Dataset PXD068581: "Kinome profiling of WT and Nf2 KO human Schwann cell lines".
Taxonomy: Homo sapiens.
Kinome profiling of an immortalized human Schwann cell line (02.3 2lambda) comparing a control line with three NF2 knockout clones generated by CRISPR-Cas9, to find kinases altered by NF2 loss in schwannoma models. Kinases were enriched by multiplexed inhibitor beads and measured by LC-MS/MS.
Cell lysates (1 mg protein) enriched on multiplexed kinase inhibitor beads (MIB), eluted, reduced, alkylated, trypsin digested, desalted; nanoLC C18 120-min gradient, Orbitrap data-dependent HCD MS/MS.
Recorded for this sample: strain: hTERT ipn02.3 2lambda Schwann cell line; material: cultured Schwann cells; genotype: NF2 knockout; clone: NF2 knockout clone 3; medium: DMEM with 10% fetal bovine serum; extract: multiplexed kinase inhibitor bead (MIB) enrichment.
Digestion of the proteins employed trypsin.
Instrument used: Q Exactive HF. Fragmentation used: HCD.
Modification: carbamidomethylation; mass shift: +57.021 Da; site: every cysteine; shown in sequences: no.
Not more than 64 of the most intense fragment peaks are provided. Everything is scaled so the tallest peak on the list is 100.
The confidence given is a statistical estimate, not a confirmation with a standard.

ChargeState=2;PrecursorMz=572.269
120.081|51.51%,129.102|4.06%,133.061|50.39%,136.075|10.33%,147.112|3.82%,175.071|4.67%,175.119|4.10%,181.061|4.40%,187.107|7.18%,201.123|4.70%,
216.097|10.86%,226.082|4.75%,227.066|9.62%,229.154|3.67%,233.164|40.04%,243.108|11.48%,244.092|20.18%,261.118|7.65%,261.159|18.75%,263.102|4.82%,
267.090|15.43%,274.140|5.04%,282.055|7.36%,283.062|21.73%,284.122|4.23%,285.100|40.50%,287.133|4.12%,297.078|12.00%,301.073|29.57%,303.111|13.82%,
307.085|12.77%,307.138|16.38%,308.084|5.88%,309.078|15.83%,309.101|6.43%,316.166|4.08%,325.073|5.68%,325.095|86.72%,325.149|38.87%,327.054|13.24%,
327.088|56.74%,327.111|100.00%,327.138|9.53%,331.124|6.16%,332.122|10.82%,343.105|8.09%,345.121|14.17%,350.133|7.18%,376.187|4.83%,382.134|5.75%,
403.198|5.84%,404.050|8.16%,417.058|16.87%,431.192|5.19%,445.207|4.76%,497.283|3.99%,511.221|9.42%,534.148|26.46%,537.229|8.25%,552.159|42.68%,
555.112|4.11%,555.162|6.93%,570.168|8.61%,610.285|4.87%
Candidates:
#1 FLFDSVSSQN | moderate
Observed mass: 1142.523 Da
Peak annotations:
120.081 immonium F
133.061 y1
233.164 a2
244.092 y2-NH3
261.159 b2
243.108 y2-H2O
261.118 y2
331.124 y3-NH3
610.285 b5